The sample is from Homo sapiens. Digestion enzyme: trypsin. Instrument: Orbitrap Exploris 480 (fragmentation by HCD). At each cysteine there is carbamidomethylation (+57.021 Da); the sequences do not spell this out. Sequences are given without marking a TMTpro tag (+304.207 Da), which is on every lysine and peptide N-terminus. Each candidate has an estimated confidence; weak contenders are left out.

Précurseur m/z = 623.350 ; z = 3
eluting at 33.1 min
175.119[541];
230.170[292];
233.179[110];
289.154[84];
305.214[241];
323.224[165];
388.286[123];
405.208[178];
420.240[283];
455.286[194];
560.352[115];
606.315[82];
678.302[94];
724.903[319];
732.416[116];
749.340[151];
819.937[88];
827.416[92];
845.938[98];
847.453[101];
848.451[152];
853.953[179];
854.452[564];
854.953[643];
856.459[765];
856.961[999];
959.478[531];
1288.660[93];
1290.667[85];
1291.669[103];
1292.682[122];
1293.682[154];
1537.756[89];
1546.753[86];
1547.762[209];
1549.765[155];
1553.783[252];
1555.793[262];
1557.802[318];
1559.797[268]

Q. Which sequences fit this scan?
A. DGKPIASGETER [near certain, 99%]

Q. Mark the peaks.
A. 175.12 y(1)+ +R | 405.21 y(3)+ +TE | 678.30 y(6)+ +SGE | 749.34 y(7)+ +A | 959.48 y(9)+ +PI | 724.90 y(11)++ +GK | 420.24 b(1)+ +D | 455.29 b(3)++ +GK | 560.35 b(5)++ +PI | 732.42 b(9)++ | 305.21 whole tag

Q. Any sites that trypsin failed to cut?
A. It has none.

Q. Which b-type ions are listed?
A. b1, b3, b5 and b9.

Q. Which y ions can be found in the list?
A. y1, y3, y6, y7, y9 and y11.